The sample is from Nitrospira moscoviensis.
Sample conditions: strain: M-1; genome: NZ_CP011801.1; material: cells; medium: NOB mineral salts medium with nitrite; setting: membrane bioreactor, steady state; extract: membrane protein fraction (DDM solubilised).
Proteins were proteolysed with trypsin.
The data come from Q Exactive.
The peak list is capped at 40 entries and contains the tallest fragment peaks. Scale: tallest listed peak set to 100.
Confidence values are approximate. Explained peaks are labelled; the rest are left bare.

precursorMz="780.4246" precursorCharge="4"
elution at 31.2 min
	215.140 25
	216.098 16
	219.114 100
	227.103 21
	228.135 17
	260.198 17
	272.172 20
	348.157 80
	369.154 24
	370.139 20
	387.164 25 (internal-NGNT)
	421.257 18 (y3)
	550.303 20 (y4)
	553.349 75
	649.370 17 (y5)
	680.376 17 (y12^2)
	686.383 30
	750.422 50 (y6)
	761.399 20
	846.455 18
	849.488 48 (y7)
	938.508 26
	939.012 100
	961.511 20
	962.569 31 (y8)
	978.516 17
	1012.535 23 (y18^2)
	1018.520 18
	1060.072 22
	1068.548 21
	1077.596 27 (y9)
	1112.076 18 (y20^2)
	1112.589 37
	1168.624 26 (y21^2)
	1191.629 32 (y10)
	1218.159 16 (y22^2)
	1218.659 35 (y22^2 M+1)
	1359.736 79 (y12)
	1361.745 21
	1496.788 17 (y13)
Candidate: AINGNTIVLAQGLKNDHPANDIVTVEFVR [0.99]
PTMs: none | Chemical formula: C137H224N40O43 | Precursor mass error: +3.9 ppm | Neutral mass: 3117.669 Da